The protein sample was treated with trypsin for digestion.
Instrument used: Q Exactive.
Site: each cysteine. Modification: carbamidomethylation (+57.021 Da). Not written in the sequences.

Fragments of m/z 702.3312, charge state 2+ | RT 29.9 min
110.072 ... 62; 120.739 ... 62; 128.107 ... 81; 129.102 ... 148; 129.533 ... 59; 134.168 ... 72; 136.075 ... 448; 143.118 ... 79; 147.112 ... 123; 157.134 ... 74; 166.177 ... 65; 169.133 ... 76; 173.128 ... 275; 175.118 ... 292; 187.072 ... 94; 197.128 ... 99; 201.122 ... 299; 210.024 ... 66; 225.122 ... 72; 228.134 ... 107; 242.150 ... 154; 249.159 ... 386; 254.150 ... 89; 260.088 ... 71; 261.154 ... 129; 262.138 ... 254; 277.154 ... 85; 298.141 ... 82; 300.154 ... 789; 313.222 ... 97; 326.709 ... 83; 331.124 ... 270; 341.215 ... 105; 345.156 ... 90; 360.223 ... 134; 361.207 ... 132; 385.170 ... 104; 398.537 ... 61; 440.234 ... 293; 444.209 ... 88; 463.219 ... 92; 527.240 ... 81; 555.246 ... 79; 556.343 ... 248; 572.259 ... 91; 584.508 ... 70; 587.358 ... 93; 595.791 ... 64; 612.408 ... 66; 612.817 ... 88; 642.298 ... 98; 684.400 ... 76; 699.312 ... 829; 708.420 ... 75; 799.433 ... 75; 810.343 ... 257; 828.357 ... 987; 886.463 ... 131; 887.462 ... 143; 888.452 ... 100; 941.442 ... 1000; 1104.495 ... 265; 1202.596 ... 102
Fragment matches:
- imm H, 110.072
- imm Y, 136.075
- y1, 175.118
- b2, 187.072
- LY-CO internal, 249.159
- GSD internal, 260.088
- LY internal, 277.154
- b3, 300.154
- SDQ internal, 331.124
- y3, 440.234
- b4, 463.219
- y5, 642.298
- y6, 699.312
- y7-H2O, 810.343
- y7, 828.357
- y8, 941.442
- y9, 1104.495
Suggested sequence: ADLYLEGSDQHR - secure
Modifications: none; Elemental formula: C59H90N18O22; Mass error: +0.1 ppm; Bond coverage: 8 of 11; Observed mass: 1402.648 Da